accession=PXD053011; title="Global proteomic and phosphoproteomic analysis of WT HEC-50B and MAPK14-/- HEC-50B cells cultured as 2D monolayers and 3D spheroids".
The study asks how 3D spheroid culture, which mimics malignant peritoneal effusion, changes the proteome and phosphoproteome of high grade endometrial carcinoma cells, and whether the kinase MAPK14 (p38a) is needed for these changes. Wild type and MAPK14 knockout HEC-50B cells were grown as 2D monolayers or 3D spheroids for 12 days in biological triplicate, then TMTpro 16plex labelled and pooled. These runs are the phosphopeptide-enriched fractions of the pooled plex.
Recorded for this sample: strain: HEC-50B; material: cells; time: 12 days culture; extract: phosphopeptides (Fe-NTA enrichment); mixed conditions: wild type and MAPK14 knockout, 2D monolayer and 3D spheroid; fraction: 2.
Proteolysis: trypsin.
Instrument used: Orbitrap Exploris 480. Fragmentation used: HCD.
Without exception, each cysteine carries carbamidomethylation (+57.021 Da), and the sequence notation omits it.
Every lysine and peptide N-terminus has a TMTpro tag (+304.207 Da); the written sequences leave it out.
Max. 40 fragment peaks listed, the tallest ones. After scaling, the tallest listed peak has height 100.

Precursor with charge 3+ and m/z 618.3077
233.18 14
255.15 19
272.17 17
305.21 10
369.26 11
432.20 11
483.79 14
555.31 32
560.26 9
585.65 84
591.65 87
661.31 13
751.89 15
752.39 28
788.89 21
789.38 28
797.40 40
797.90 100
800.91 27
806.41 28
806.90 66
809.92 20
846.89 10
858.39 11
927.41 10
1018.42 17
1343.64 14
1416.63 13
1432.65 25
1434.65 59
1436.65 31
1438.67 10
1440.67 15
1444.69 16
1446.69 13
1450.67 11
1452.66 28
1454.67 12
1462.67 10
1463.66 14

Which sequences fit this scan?
KCS[Phospho]QTQCPR
Confidence: 99%
Other possibilities: none

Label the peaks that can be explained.
precursor-H3PO4³⁺ at 585.65; y6 at 789.38; y2-NH3 at 255.15; y2 at 272.17; y8-H3PO4 at 1018.42; b3-H3PO4²⁺ at 483.79; y5 at 661.31; y3 at 432.20; y7-H3PO4 at 858.39; b1²⁺ at 369.26; tag ion at 305.21; y4 at 560.26

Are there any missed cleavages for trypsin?
1 skipped, after K1.

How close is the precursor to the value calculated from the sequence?
Calculated m/z 618.3067 implies an error of +1.7 ppm.

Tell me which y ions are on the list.
y2, y3, y4, y5 and y6.

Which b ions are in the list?
b1.